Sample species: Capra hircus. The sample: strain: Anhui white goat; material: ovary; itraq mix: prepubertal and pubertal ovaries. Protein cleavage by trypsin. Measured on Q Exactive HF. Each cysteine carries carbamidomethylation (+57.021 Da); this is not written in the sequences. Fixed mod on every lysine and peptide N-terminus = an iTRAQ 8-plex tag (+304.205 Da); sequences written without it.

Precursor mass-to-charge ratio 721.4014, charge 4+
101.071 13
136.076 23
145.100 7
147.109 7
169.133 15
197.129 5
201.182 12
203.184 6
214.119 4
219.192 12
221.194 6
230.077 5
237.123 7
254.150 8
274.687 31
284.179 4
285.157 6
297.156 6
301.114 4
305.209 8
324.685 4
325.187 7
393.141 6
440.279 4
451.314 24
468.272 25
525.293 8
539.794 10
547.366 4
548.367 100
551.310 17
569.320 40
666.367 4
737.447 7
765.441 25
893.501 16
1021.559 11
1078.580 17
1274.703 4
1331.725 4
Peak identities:
  451.31 y1
  548.37 y2
  274.69 y2^2+
  468.27 b1
  569.32 b2
  666.37 b3
  765.44 b4
  893.50 b5
  1021.56 b6
  1078.58 b7
  1274.70 b9
  1331.73 b10
  551.31 b2-H2O
  440.28 a1
  737.45 a4
  169.13 int PV-CO
  197.13 int PV
  214.12 int NV
  230.08 int GGD
  254.15 int GPV
  285.16 int GIN
  301.11 int GGDA
  325.19 int PVQ
  393.14 int YGGD
  101.07 immonium Q
  136.08 immonium Y
  305.21 tag ion
What it could be:
1. YTPVQQGPVGINVTYGGDAIPK (prob. 99%)
PTMs: only the fixed ones
Calculated mass: 2881.5799 Da
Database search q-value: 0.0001
Protein match: Filamin A (FLNA, A0A452E7C9)
Taxon: Capra hircus